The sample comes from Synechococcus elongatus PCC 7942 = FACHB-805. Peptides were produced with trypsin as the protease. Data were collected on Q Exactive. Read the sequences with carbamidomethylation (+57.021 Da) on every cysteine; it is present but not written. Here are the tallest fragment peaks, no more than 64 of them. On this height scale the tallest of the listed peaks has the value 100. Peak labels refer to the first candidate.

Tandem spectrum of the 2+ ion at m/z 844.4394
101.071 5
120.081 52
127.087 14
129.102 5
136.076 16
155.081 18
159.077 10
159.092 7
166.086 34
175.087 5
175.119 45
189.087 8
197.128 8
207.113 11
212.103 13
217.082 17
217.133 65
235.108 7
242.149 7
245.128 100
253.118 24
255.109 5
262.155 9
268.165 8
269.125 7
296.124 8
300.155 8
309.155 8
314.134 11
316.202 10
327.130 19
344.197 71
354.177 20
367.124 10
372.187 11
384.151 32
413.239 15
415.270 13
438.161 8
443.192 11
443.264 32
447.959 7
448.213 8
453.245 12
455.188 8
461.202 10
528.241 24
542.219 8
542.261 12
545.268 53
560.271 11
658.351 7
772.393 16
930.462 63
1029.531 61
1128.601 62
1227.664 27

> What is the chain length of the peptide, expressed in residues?
16 amino acid residues.

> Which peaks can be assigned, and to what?
| m/z | ion |
|---|---|
| 175.119 | y_1 |
| 448.213 | y_4 |
| 545.268 | y_5 |
| 658.351 | y_6 |
| 772.393 | y_7 |
| 930.462 | y_9 |
| 1029.531 | y_10 |
| 1128.601 | y_11 |
| 1227.664 | y_12 |
| 217.082 | b_2 |
| 314.134 | b_3 |
| 461.202 | b_4 |
| 560.271 | b_5 |
| 528.241 | y_5-NH3 |
| 296.124 | b_3-H2O |
| 443.192 | b_4-H2O |
| 542.261 | b_5-H2O |
| 189.087 | a_2 |
| 127.087 | internal PG-CO |
| 155.081 | internal PG |
| 159.077 | internal SA |
| 217.133 | internal PF-CO |
| 245.128 | internal PF |
| 268.165 | internal IPG |
| 344.197 | internal PFV |
| 372.187 | internal VSAN |
| 443.264 | internal PFVV |
| 120.081 | F immonium |

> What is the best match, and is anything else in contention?
1. SEPFVVVSANIPGTDR (firm)

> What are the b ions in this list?
b2, b3, b4 and b5.